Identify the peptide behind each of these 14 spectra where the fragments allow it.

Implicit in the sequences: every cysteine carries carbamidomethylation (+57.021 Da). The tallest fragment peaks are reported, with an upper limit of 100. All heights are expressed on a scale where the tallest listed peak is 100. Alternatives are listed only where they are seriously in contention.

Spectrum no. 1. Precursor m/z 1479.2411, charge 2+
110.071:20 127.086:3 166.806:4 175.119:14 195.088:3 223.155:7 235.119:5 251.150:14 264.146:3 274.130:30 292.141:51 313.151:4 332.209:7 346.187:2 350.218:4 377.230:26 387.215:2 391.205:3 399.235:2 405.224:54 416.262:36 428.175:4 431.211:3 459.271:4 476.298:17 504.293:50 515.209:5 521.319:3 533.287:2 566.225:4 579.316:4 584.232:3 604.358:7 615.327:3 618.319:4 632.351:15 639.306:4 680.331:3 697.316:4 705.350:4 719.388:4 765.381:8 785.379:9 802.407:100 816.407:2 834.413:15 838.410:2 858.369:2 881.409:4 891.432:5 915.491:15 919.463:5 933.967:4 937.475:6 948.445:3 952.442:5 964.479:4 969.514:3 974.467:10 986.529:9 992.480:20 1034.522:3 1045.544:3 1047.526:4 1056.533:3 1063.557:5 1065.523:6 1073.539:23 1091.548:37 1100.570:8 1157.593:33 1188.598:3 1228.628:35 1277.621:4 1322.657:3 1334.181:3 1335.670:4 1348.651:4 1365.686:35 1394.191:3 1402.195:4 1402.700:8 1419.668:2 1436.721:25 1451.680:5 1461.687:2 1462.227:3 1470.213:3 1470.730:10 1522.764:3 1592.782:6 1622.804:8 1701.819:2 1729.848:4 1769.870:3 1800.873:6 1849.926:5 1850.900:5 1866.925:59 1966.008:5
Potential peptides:
1) GPHLVQSDGTVPFWAHAGNAIPSSDQIR (prob. 99%)
Peak identities:
110.07 immonium H
127.09 a2
175.12 y1
223.16 internal-HL-CO
235.12 internal-PH
251.15 internal-HL
264.15 a3
274.13 b3-H2O
292.14 b3
350.22 internal-HLV
377.23 a4
387.22 b4-H2O
399.24 y3-NH3
405.22 b4
416.26 y3
431.21 internal-PFW
476.30 a5
504.29 b5
515.21 internal-PSSDQ
604.36 a6
615.33 b6-NH3
618.32 y5
632.35 b6
639.31 internal-PFWAH
705.35 y6
719.39 b7
785.38 y7-NH3
802.41 y7
816.41 b8-H2O
834.41 b8
891.43 b9
915.49 y8
933.97 y17++
964.48 a10
974.47 b10-H2O
986.53 y9
992.48 b10
1063.56 a11
1073.54 b11-H2O
1091.55 b11
1100.57 y10
1157.59 y11
1188.60 b12
1228.63 y12
1335.67 b13
1348.65 y13-NH3
1365.69 y13
1402.20 y26++
1402.70 y26++ M+1
1436.72 y14
1470.73 parent-NH3++
1592.78 b15
1622.80 y15
1729.85 b16
1769.87 y16
1800.87 b17
1866.93 y17
1966.01 y18

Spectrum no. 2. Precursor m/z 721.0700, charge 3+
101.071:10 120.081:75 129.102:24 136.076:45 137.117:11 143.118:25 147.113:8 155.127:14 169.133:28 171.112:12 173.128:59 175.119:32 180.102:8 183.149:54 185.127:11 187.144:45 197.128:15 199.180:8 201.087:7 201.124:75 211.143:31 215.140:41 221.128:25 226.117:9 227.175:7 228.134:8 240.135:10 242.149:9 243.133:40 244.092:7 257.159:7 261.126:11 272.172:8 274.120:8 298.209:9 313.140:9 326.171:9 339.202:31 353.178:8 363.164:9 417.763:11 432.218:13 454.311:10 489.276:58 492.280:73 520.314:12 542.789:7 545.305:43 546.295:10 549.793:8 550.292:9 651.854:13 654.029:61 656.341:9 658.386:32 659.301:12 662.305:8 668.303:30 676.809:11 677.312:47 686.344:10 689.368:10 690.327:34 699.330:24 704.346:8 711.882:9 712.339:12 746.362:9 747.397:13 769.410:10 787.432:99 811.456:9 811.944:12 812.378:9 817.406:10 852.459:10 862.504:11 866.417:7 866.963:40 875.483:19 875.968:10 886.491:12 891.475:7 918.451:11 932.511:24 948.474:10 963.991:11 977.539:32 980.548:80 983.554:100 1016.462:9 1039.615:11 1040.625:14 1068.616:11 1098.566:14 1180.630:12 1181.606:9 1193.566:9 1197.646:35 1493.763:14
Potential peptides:
1) ISPIQKPQGLDPVEILQER selected as M+1 (prob. 75%)
2) ISPIQ[+0.9840]KPQGLDPVEILQER (prob. 10%)
A deamidated peptide is hard to tell from a heavier isotope of the unmodified one.
Peak identities, taking the likeliest candidate:
101.07 immonium Q
173.13 a2
175.12 y1
201.12 b2
326.17 internal-LDP
339.20 internal-PIQ
432.22 y3
492.28 y8++
545.31 y4
549.79 y9++
550.29 y9++ M+1
654.03 y17+++
658.39 y5
747.40 y13++
769.41 y6-H2O
787.43 y6
811.46 y14++
866.96 y15-NH3++
875.48 y15++
886.49 y7
932.51 b9-NH3
980.55 y17++
983.55 y8
1098.57 y9

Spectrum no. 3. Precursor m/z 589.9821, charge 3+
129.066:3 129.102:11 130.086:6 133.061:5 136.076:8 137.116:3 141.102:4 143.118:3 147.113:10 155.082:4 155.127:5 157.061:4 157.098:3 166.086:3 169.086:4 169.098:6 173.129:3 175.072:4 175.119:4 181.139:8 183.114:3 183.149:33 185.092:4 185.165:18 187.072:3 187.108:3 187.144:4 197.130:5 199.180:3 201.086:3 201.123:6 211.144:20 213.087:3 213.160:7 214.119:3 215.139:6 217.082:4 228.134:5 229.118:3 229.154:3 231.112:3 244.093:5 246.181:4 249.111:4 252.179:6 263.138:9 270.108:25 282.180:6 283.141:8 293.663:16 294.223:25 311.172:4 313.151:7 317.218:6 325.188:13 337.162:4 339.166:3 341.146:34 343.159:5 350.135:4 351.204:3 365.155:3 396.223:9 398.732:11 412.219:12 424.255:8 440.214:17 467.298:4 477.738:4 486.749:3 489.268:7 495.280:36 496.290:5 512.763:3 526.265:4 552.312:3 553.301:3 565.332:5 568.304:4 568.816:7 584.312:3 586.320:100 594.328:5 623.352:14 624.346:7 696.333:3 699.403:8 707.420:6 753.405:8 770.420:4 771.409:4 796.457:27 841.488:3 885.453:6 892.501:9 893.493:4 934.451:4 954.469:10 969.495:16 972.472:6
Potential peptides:
1) APLNVQFN[+0.9840]SPLPGDAVK (prob. 90%)
2) APLNVQ[+0.9840]FNSPLPGDAVK (prob. 10%)
These differ only in where the modification sits.
Peak identities, taking the likeliest candidate:
129.10 y1-H2O
130.09 y1-NH3
141.10 a2
147.11 y1
169.10 b2
229.15 y2-NH3
244.09 internal-GDA
246.18 y2
270.11 internal-PGD
282.18 b3
293.66 y6++
317.22 y3
325.19 internal-PLN
341.15 internal-PGDA
343.16 internal-GDAV
350.14 internal-FN[+0.9840]S
396.22 b4
398.73 y8++
424.26 internal-PLNV
440.21 internal-PGDAV
489.27 y5
552.31 internal-PLNVQ
568.30 y6-H2O
586.32 y6
623.35 b6
699.40 y7
770.42 b7
796.46 y8
885.45 b8
954.47 b9-H2O
972.47 b9

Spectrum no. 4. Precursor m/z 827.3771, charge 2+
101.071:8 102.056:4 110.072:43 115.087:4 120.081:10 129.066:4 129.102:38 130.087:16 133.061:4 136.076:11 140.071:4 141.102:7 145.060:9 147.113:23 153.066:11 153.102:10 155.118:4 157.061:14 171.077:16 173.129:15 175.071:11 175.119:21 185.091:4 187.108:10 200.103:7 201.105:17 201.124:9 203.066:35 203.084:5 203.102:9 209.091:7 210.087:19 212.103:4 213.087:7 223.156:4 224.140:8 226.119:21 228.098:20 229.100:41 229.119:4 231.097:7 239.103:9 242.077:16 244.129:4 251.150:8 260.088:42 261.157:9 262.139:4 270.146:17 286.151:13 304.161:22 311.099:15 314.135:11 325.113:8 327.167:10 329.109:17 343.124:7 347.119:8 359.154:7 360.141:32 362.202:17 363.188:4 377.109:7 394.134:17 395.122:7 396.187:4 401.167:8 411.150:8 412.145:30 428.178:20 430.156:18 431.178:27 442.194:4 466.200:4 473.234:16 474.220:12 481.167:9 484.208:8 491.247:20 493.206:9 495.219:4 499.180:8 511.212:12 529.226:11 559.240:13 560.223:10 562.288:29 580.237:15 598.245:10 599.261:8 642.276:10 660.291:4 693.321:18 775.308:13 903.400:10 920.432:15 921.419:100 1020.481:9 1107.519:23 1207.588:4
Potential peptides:
1) SDGSTVSVPMMAQTN[+0.9840]K (prob. 70%)
2) SDGSTVSVPMMAQ[+0.9840]TNK (prob. 30%)
These differ only in where the modification sits.
Peak identities, taking the likeliest candidate:
101.07 immonium Q
129.10 y1-H2O
130.09 y1-NH3
147.11 y1
175.07 a2
203.07 b2
242.08 b3-H2O
244.13 y2-H2O
260.09 b3
262.14 y2
329.11 b4-H2O
347.12 b4
360.14 internal-PMM
363.19 y3
430.16 b5-H2O
431.18 internal-PMMA
473.23 y4-H2O
474.22 y4-NH3
491.25 y4
529.23 b6-H2O
559.24 internal-PMMAQ
562.29 y5
693.32 y6
903.40 y8-H2O
921.42 y8
1020.48 y9
1107.52 y10

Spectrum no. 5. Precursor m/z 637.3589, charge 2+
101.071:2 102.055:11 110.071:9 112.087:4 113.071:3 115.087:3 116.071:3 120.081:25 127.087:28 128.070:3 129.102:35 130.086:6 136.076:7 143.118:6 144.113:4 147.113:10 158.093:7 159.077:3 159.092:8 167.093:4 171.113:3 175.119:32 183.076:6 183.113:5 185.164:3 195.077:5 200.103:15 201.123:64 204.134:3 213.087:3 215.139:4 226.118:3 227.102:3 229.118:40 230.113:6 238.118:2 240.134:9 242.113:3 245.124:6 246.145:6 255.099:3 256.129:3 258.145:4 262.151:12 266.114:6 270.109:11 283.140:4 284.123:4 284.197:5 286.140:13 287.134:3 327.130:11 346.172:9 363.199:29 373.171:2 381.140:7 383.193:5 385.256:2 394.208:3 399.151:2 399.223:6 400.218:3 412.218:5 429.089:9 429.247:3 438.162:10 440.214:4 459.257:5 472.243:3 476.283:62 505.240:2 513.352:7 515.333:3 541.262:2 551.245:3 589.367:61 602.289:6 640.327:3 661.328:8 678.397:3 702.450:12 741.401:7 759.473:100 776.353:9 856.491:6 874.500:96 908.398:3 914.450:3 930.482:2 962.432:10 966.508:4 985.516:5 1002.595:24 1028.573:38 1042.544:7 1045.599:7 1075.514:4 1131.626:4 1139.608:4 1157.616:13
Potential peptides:
1) [+43.0058]-VEKDGLILTSR (prob. 95%)
Peak identities:
102.06 immonium E
112.09 immonium R-NH3
115.09 a1
143.12 internal-GL-CO
158.09 y1-NH3
171.11 internal-GL
175.12 y1
215.14 internal-LT
240.13 internal-EK-H2O
245.12 y2-NH3
258.15 internal-EK
262.15 y2
284.20 internal-GLI
286.14 internal-DGL
346.17 y3-NH3
363.20 y3
373.17 internal-EKD
383.19 b3-NH3
399.22 internal-DGLI
400.22 b3
459.26 y4-NH3
476.28 y4
589.37 y5
702.45 y6
759.47 y7
856.49 y8-H2O
874.50 y8
1002.60 y9
1131.63 y10

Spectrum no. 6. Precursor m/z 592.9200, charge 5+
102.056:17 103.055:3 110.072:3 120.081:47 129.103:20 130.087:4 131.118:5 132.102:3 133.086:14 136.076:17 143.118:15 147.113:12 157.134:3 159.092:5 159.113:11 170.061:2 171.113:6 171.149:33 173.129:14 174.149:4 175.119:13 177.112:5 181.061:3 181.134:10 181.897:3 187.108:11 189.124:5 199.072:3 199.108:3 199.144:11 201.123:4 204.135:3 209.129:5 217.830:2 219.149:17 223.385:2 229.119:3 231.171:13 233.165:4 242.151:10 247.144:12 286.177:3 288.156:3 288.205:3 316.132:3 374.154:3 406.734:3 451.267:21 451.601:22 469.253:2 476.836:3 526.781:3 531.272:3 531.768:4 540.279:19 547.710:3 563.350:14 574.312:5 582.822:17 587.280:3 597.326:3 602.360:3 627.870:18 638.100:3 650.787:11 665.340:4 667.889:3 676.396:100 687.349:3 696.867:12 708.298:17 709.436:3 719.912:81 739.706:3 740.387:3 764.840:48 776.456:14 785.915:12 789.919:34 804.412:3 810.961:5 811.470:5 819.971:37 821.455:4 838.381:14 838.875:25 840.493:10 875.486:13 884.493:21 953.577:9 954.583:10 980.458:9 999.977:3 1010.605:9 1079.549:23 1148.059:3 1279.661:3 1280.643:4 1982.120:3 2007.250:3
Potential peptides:
1) LQELHLSSNGLESLSPEFLRPVPQLR selected as M+1 (prob. 55%)
2) LQELHLSSN[+0.9840]GLESLSPEFLRPVPQLR (prob. 30%)
A deamidated peptide is hard to tell from a heavier isotope of the unmodified one.
Peak identities, taking the likeliest candidate:
102.06 immonium E
110.07 immonium H
120.08 immonium F
143.12 internal-GL-CO
171.11 internal-GL
173.13 internal-LS-CO
175.12 y1
201.12 internal-LS
242.15 b2
288.16 internal-LSS
288.21 y2
451.27 y11+++
451.60 y11+++ M+1
531.27 b10-H2O++
531.77 b10-NH3++
540.28 b10++
563.35 y9++
627.87 y10++
667.89 y11-NH3++
676.40 y11++
709.44 y6
719.91 y12++
776.46 y13++
810.96 y14-H2O++
819.97 y14++
821.46 b7
875.49 y15-H2O++
884.49 y15++
1079.55 b10

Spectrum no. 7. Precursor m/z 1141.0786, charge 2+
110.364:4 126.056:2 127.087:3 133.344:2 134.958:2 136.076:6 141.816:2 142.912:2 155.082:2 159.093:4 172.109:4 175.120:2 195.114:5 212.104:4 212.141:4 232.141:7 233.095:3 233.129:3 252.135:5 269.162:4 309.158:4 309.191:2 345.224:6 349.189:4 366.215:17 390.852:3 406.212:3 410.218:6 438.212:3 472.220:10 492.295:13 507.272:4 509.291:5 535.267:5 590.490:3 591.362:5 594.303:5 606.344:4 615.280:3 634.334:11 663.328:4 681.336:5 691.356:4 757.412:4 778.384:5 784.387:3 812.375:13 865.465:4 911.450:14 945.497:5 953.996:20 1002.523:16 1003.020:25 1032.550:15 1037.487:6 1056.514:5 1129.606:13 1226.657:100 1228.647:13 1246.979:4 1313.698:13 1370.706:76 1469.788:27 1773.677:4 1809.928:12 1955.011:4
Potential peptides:
1) YGGPPPGWVGSPPPAGSEVFIGR (prob. 99%)
Peak identities:
127.09 internal-GP-CO
136.08 immonium Y
155.08 internal-GP
159.09 immonium W
175.12 y1
195.11 internal-PP
212.10 internal-GGP
232.14 y2
252.14 internal-GPP
309.16 internal-GGPP
345.22 y3
349.19 internal-GPPP
438.21 internal-PPGW
472.22 b5
492.30 y4
535.27 internal-PPPGW
591.36 y5
594.30 internal-PPGWVG
634.33 internal-PPPGWV
812.38 b8
911.45 b9
945.50 y19-NH3++
954.00 y19++
1002.52 y20++
1003.02 y20++ M+1
1032.55 y10
1037.49 b11-H2O
1129.61 y11
1226.66 y12
1313.70 y13
1370.71 y14
1469.79 y15
1809.93 y18

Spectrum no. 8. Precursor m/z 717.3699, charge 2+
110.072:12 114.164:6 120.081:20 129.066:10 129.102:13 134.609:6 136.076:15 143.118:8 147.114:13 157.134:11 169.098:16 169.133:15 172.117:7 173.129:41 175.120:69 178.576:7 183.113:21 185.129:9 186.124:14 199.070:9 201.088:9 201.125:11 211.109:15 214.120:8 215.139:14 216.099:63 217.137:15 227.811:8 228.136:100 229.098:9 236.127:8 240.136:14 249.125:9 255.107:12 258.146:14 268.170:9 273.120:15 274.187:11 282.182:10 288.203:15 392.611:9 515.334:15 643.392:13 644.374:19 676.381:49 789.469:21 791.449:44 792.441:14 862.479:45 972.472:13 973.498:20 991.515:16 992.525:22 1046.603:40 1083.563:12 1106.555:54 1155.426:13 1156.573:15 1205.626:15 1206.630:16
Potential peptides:
1) LNVDEAFEQLVR selected as M+1 (prob. 75%)
2) LN[+0.9840]VDEAFEQLVR (prob. 15%)
A deamidated peptide is hard to tell from a heavier isotope of the unmodified one.
Peak identities, taking the likeliest candidate:
120.08 immonium F
175.12 y1
211.11 b2-NH3
228.14 b2
274.19 y2
515.33 y4
644.37 y5
791.45 y6
862.48 y7
973.50 y8-H2O
991.52 y8
992.53 y8 M+1
1106.56 y9
1205.63 y10
1206.63 y10 M+1

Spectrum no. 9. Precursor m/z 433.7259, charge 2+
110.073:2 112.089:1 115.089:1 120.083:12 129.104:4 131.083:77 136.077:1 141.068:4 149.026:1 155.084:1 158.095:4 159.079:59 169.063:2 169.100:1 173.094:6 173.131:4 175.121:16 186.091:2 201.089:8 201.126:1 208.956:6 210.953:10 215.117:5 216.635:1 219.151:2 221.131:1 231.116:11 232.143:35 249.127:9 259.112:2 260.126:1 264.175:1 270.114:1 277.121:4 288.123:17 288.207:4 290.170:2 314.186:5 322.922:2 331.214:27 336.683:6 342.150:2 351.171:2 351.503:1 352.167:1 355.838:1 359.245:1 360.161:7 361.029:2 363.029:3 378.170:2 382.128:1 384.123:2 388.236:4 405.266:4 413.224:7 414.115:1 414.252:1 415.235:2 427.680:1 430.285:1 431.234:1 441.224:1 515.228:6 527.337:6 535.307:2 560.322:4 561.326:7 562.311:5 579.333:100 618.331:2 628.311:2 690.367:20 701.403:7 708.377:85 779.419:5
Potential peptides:
1) SAEFTVGR (prob. 99%)
Peak identities:
112.09 immonium R-NH3
120.08 immonium F
131.08 a2
141.07 b2-H2O
158.10 y1-NH3
159.08 b2
173.09 internal-AE-CO
173.13 internal-TV-CO
175.12 y1
201.09 internal-AE
201.13 internal-TV
215.12 y2-NH3
216.64 y4++
221.13 internal-FT-CO
231.12 internal-FT-H2O
232.14 y2
249.13 internal-FT
259.11 internal-EF-H2O
260.13 a3
270.11 b3-H2O
277.12 internal-EF
288.12 b3
290.17 y5++
314.19 y3-NH3
331.21 y3
360.16 internal-EFT-H2O
378.17 internal-EFT
414.25 y4-H2O
415.24 y4-NH3
561.33 y5-H2O
562.31 y5-NH3
579.33 y5
690.37 y6-H2O
708.38 y6
779.42 y7

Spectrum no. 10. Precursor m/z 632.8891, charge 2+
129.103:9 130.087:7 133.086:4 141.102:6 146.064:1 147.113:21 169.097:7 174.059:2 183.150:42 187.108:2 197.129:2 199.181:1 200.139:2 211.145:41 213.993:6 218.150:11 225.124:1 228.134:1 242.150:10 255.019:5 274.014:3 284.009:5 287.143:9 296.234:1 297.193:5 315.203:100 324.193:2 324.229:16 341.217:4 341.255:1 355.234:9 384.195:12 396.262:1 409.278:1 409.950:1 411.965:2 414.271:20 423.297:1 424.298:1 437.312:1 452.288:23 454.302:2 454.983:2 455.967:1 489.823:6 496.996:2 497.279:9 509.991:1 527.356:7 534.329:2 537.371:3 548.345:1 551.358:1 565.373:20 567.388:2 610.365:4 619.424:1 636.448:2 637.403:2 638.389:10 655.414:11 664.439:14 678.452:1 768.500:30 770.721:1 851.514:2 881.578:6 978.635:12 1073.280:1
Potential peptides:
1) [+42.0106]-MLPLLQLVPAK (prob. 99%)
Peak identities:
129.10 y1-H2O
130.09 y1-NH3
141.10 internal-PA-CO
146.06 a1
147.11 y1
169.10 internal-PA
174.06 b1
183.15 internal-LP-CO
197.13 internal-VP
200.14 y2-H2O
211.15 internal-LP
218.15 y2
242.15 internal-LQ
287.14 b2
297.19 y3-H2O
315.20 y3
324.23 internal-LPL
341.22 internal-QLV
355.23 internal-LLQ
384.20 b3
396.26 y4-H2O
414.27 y4
437.31 internal-LPLL
452.29 internal-PLLQ
454.30 internal-LQLV
489.82 y9++
497.28 b4
527.36 y5
565.37 internal-PLLQL
610.37 b5
638.39 y6-NH3
655.41 y6
664.44 internal-PLLQLV
768.50 y7
851.51 b7
881.58 y8
978.64 y9

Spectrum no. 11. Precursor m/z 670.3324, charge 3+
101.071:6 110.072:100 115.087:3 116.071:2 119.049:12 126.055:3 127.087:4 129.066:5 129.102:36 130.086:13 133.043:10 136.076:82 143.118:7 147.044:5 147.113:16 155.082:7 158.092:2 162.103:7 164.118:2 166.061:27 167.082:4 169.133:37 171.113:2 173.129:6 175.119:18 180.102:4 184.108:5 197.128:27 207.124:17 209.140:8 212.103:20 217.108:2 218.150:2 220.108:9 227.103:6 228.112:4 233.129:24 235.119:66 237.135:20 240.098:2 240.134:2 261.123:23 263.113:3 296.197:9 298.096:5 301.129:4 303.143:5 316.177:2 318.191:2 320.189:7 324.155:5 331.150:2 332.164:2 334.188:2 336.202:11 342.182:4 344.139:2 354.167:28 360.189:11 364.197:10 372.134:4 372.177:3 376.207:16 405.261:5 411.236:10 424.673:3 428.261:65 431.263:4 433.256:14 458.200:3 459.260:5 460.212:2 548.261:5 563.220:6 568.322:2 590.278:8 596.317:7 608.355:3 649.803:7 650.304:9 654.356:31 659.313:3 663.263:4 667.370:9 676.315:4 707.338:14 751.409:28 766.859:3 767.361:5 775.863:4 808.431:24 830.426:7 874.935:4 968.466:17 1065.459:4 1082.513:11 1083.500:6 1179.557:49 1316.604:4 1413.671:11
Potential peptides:
1) YPVVHPHPNCGPPEPGVR (prob. 99%)
Peak identities:
110.07 immonium H
127.09 internal-GP-CO
133.04 immonium C(cam)
136.08 immonium Y
155.08 internal-GP
158.09 y1-NH3
169.13 internal-PV-CO
175.12 y1
184.11 internal-PN-CO
197.13 internal-PV
207.12 internal-HP-CO
209.14 internal-VH-CO
212.10 internal-PN
227.10 internal-PE
233.13 a2
235.12 internal-HP
237.14 internal-VH
261.12 b2
296.20 internal-PVV
324.16 internal-PPE
334.19 internal-VHP
336.20 internal-VVH
342.18 b3-H2O
360.19 b3
372.13 internal-PNC
372.18 internal-HPH
376.21 y7++
411.24 y4-NH3
428.26 y4
431.26 a4
433.26 internal-PVVH
459.26 b4
568.32 a5
590.28 y11++
596.32 b5
649.80 y12-H2O++
650.30 y12-NH3++
654.36 y6
663.26 internal-PHPNCG
667.37 internal-PVVHPH
707.34 y13++
751.41 y7
766.86 y14-H2O++
775.86 y14++
808.43 y8
830.43 b7
874.94 y16++
968.47 y9
1082.51 y10
1179.56 y11
1316.60 y12
1413.67 y13

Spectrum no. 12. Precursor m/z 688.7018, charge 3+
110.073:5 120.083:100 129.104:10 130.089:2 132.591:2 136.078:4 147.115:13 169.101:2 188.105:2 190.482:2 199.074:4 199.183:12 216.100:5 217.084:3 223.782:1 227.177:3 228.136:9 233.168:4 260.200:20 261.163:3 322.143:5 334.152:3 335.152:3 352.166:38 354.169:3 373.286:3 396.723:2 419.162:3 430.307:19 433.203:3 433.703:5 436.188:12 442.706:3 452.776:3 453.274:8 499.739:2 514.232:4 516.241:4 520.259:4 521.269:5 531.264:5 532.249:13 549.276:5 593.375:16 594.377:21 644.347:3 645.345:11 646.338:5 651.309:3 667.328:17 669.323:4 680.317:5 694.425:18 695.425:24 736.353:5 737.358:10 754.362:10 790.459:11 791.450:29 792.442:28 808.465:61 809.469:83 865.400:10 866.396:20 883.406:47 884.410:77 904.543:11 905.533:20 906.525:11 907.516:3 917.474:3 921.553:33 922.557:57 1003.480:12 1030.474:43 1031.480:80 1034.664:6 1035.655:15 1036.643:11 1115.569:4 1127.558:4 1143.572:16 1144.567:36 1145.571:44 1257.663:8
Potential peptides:
1) DVHPAFSEFLINTYGILK (prob. 99%)
Peak identities:
110.07 immonium H
120.08 immonium F
129.10 y1-H2O
130.09 y1-NH3
136.08 immonium Y
147.12 y1
260.20 y2
322.14 internal-TYG
334.15 b3-H2O
352.17 b3
373.29 y3
430.31 y4
433.20 b8-H2O++
436.19 internal-NTYG
520.26 b5
532.25 internal-PAFSE
593.38 y5
667.33 b6
694.43 y6
736.35 b7-H2O
754.36 b7
790.46 y7-H2O
808.47 y7
865.40 b8-H2O
883.41 b8
921.55 y8
1030.47 b9
1115.57 a10
1143.57 b10

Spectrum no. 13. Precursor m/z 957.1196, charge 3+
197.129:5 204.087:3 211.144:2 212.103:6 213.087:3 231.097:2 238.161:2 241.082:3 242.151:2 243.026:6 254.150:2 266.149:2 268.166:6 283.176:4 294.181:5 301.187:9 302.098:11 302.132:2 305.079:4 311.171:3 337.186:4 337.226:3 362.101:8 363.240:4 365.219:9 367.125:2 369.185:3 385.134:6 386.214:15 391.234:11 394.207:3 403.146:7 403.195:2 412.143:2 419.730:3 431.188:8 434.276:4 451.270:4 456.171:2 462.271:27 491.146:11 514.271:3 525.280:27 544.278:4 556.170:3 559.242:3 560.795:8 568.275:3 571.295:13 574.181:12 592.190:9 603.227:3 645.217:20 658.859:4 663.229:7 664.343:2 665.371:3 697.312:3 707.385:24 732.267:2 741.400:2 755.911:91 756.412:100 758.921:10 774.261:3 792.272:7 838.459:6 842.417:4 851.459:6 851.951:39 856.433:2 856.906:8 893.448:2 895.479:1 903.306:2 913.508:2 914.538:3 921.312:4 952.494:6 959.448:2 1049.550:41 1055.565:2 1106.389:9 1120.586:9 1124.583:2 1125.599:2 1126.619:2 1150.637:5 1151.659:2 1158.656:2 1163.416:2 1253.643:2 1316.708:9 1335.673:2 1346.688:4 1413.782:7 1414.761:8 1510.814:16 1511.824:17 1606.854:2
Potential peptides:
1) [+42.0106]-M[+15.9949]DGETAEEQGGPVPPPVAPGGPGLGGAPGGR (prob. 99%)
Peak identities:
197.13 internal-PV
212.10 internal-GGP
213.09 internal-ET-H2O
231.10 internal-ET
241.08 b2-CH4SO
254.15 internal-GPV
268.17 internal-PVA
294.18 internal-PVP
302.10 internal-DGE
302.13 internal-ETA
305.08 b2
311.17 internal-GGPV
362.10 b3
365.22 internal-PPVA
369.19 y4-NH3
386.21 y4
391.23 internal-PVPP
403.15 internal-DGET
419.73 y10++
462.27 internal-PPPVA
491.15 b4
514.27 y6
525.28 y13++
560.80 y14++
571.30 y7
574.18 b5-H2O
592.19 b5
645.22 b6-H2O
658.86 y16++
663.23 b6
707.39 y17++
741.40 y9
755.91 y18++
756.41 y18++ M+1
774.26 b7-H2O
792.27 b7
838.46 y10
895.48 y11
903.31 b8-H2O
921.31 b8
952.49 y12
1049.55 y13
1106.39 b10
1120.59 y14
1163.42 b11
1316.71 y16
1510.81 y18
1511.82 y18 M+1

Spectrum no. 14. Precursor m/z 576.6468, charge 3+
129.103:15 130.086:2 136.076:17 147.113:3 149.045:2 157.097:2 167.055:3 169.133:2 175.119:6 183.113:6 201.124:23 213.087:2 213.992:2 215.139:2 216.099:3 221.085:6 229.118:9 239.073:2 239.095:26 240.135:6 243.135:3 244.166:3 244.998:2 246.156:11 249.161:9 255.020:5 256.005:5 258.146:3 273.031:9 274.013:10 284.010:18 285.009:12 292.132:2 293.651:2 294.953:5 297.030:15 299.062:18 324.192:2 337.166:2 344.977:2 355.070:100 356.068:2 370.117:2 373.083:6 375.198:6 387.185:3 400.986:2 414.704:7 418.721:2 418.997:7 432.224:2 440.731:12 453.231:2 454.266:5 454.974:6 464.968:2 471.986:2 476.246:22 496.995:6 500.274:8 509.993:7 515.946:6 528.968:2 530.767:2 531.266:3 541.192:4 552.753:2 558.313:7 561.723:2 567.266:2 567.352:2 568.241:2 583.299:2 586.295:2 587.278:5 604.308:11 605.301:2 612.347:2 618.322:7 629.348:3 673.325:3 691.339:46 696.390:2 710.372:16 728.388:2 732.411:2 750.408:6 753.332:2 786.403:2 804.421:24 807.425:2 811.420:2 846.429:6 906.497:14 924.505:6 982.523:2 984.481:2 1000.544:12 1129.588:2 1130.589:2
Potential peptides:
1) EVLEKQ[+0.9840]PVLSQTEAR (prob. 99%)
Peak identities:
175.12 y1
201.12 a2
229.12 b2
246.16 y2
293.65 y5-H2O++
324.19 b3-H2O
337.17 y6-H2O++
375.20 y3
387.19 internal-EKQ[+0.9840]
453.23 b4-H2O
454.27 internal-KQ[+0.9840]PV
476.25 y4
500.27 internal-LEKQ[+0.9840]
586.30 y5-H2O
587.28 y5-NH3
604.31 y5
629.35 y11++
673.33 y6-H2O
691.34 y6
710.37 b6-H2O
728.39 b6
750.41 y13++
804.42 y7
807.43 b7-H2O
906.50 b8-H2O
924.51 b8
1000.54 y9
1129.59 y10
1130.59 y10 M+1

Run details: The sample was prepared from Homo sapiens. Proteolytic enzyme: trypsin. Fragmentation = HCD.